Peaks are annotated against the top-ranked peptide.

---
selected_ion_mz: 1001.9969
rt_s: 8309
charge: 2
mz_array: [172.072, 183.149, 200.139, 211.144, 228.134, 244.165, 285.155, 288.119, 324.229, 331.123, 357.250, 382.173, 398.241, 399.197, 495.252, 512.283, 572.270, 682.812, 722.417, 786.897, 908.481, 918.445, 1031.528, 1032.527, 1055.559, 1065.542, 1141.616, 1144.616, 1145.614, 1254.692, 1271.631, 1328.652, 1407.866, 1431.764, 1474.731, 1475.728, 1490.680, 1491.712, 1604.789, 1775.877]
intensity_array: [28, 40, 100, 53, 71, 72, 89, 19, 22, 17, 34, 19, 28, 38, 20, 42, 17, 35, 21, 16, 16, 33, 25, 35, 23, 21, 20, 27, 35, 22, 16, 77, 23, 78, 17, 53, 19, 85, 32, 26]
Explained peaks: 244.17 = y(2)+ +PK, 357.25 = y(3)+ +L, 722.42 = y(6)+ +TYT, 908.48 = y(7)+ +W, 1055.56 = y(8)+ +F, 1271.63 = y(10)+ +SE, 1328.65 = y(11)+ +G, 1491.71 = y(12)+ +Y, 1604.79 = y(13)+ +L, 1775.88 = y(15)+ +GN, 228.13 = b(2)+ +NI, 285.16 = b(3)+ +G, 399.20 = b(4)+ +N, 512.28 = b(5)+ +L, 382.17 = b(4)-NH3+, 495.25 = b(5)-NH3+, 200.14 = a(2)+, 172.07 = GN internal, 183.15 = LP-CO internal, 211.14 = LP internal, 398.24 = IGNL internal
Candidate: NIGNLYGSEFWTYTLPK 99%
Mods: none
Elemental formula: C95H135N21O27
Calculated monoisotopic mass: 2001.9836 Da
Precursor error: -2.2 ppm
Intensity explained: 63%
Backbone bonds with an ion: 11 of 16
Species: Aquifex aeolicus
Observed mass: 2001.979 Da

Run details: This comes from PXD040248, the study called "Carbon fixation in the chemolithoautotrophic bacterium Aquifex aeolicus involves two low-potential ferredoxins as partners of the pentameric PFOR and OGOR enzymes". The origin of the sample is Aquifex aeolicus. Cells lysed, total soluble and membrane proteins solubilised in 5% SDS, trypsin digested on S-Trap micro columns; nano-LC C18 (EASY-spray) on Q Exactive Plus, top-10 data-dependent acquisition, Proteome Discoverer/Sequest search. Experimental condition: strain: VF5; material: cells; medium: SME mineral medium with thiosulfate under H2/CO2; time: late exponential phase; extract: total protein extract (5% SDS), S-Trap digestion. Digestion of the proteins employed trypsin. MS/MS fragmentation: HCD.